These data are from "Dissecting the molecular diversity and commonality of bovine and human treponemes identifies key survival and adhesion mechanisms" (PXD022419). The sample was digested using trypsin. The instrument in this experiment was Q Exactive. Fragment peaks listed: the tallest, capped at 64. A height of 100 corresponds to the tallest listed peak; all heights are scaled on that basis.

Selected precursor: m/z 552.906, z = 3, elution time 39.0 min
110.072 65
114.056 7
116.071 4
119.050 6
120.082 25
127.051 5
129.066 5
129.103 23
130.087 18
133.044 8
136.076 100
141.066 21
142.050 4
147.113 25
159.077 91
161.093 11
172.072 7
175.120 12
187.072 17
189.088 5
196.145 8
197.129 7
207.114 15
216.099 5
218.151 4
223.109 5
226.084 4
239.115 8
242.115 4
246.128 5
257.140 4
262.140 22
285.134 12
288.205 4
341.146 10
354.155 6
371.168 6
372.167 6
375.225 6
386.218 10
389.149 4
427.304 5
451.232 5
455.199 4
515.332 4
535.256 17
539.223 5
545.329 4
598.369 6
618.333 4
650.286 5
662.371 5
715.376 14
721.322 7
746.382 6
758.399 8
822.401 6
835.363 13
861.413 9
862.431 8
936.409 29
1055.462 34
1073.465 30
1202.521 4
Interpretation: DAYSFHTNADC(+57.02)LDK (prob. 99%)
Theoretical neutral mass: 1655.6886 Da | Share of listed intensity explained: 69% | Cleavages seen: 10 of 13 | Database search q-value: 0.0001 | Stretches of unproven order: D1-A2, Y3-F5
Peak annotations: 136.076 -> immonium Y; 159.077 -> a2; 110.072 -> immonium H; 1055.462 -> y9-H2O; 1073.465 -> y9; 936.409 -> y8; 147.113 -> y1; 120.082 -> immonium F; 129.103 -> y1-H2O; 262.140 -> y2; 130.087 -> y1-NH3; 187.072 -> b2; 535.256 -> y4; 835.363 -> y7; 285.134 -> int. FH; 133.044 -> immonium C(cam); 239.115 -> int. HT; 721.322 -> y6; 375.225 -> y3; 372.167 -> int. SFH; 354.155 -> int. SFH-H2O; 650.286 -> y5; 216.099 -> int. TN; 1202.521 -> y10-H2O; 389.149 -> int. DC(+57.02)L; 257.140 -> int. FH-CO